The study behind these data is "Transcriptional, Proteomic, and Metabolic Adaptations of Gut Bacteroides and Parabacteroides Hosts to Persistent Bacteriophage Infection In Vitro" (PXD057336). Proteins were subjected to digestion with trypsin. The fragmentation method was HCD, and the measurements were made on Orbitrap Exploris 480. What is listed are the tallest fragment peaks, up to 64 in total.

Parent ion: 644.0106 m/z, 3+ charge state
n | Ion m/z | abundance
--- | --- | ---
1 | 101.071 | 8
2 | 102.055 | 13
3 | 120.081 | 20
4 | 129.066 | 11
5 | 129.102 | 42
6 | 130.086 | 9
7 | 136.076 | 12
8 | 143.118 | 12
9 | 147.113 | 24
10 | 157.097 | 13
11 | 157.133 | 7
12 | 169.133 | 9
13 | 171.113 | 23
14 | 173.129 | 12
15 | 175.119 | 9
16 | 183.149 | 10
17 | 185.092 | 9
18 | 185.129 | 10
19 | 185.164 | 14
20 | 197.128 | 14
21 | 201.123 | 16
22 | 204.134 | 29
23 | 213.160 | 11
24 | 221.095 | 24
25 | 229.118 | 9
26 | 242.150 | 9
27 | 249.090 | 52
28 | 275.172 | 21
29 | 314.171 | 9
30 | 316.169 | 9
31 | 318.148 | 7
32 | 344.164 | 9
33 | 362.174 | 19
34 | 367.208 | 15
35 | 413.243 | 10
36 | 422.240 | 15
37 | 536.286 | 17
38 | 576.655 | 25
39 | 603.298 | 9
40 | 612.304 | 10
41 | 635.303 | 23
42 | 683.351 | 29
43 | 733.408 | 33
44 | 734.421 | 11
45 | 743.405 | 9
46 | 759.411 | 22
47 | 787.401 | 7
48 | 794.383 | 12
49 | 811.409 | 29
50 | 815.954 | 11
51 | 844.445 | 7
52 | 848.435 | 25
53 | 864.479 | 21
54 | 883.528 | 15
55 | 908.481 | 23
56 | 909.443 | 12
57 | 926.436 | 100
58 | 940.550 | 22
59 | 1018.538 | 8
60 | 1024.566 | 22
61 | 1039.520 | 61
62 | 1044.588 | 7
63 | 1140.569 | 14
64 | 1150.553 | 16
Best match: LAEVIQEEGIDPTSTSLK (confidence 90%)
Modified residues: none
Theoretical neutral mass: 1928.9943 Da
Intensity explained: 19%
Backbone bonds with an ion: 7 of 17
Neutral mass: 1929.010 Da
Fragment matches: 101.07: Q immonium, 102.06: E immonium, 129.10: y1-H2O, 130.09: y1-NH3, 147.11: y1, 157.13: a2, 185.13: b2, 314.17: b3, 367.21: y7^2+, 413.24: b4, 733.41: y7, 848.44: y8, 1018.54: y10
Probable second peptide in the scan: M[+15.9949]TIDQFNFAGK, 2+, precursor 644.31. Ions: 204.13: y2, 249.09: b2, 275.17: y3, 362.17: b3, 422.24: y4, 536.29: y5, 683.35: y6, 811.41: y7, 926.44: y8, 1039.52: y9, 1140.57: y10